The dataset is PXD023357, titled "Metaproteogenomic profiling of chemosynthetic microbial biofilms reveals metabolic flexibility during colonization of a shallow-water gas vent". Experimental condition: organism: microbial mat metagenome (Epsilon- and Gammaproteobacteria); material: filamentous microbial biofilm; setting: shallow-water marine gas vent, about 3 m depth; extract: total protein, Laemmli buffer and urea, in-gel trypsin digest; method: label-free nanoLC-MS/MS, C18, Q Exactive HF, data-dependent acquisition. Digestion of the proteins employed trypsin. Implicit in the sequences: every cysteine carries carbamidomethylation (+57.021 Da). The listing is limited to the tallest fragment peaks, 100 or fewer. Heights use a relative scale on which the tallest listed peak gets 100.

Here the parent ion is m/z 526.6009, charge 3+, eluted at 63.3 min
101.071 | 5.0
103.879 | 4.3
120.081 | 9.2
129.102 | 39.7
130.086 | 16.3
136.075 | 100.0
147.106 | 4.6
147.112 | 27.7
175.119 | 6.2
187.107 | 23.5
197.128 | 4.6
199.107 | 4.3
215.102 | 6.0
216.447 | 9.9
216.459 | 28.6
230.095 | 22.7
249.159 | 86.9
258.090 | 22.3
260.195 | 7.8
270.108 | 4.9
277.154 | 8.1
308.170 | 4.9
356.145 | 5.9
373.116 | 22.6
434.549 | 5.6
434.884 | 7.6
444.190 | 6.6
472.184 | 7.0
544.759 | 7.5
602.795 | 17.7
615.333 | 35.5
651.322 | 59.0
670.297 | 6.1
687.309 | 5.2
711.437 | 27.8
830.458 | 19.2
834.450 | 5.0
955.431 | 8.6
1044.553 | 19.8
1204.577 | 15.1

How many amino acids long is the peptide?
Residue count: 13.

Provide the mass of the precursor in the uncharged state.
1576.781 Da. Working: subtract the proton mass 1.00728 from the m/z, then multiply by 3.

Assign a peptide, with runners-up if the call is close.
LYPCDVSKPEEIK
Conf.: very high, 99%

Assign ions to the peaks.
* 136.075 = immonium Y
* 249.159 = a2+
* 651.322 = y11++
* 129.102 = y1-H2O+
* 615.333 = y5+
* 147.112 = y1+
* 187.107 = internal VS
* 230.095 = internal PC-CO
* 373.116 = internal PCD
* 258.090 = internal PC
* 1044.553 = y9+
* 830.458 = y7+
* 602.795 = y10++
* 130.086 = y1-NH3+
* 1204.577 = y10+
* 277.154 = b2+
* 260.195 = y2+
* 434.884 = y11+++ M+1
* 472.184 = internal PCDV
* 215.102 = internal DV
* 356.145 = internal PEE
* 434.549 = y11+++
* 687.309 = internal PCDVSK
* 308.170 = y5++